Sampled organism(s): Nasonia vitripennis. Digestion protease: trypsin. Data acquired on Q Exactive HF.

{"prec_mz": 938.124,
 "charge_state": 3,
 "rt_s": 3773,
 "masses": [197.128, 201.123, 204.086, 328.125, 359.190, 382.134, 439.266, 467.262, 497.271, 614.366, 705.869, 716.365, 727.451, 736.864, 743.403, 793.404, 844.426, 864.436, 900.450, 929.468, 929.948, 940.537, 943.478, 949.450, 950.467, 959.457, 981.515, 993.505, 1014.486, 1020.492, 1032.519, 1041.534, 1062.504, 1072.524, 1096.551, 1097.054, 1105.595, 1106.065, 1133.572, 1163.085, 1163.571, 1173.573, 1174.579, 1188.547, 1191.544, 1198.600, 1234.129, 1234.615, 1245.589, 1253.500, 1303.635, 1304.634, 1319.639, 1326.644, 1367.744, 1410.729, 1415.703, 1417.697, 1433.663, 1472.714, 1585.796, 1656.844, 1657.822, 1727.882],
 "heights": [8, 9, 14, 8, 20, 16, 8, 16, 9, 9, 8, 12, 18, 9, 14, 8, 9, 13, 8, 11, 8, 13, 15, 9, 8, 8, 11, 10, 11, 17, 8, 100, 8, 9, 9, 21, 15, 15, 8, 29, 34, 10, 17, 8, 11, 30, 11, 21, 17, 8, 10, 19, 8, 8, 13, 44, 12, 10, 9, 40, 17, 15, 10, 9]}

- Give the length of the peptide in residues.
  A total of 28 residues.

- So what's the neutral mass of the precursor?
  2811.350 Da; that is (m/z − 1.00728) times 3.

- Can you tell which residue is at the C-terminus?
  Lysine, i.e. K.

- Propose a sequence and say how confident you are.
  1. GNSSAADQPVSAAALGGIC[+57.0215]NEDIRVPDK - confident

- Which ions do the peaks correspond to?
  y20^2+ (1041.534), y13 (1472.714), y23^2+ (1198.600), y22^2+ (1163.085), y21-NH3^2+ (1097.054), y3 (359.190), y6 (727.451), y10 (1245.589), y14 (1585.796), y15 (1656.844), y18^2+ (943.478), y16^2+ (864.436), y12 (1415.703), y24^2+ (1234.129), internal PVSAAA (497.271), y16 (1727.882), y5 (614.366), y21-H2O^2+ (1096.551), y13^2+ (736.864), internal PV (197.128), b4-H2O (328.125), y14^2+ (793.404), y20-H2O^2+ (1032.519)

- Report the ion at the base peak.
  The peak at m/z 1041.534 belongs to y20^2+, i.e. the last 20 residues (PVSAAALGGICNEDIRVPDK), charge 2+.

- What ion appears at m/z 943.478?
  For m/z 943.478, the assignment is y18^2+: the last 18 residues (SAAALGGICNEDIRVPDK), charge 2+.

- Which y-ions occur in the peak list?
  y3, y5, y6, y10, y12, y13, y14, y15, y16, y18, y20, y22, y23 and y24.

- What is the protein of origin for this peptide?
  K Homology domain-containing protein (A0A7M7G4H1), residues 76 to 103.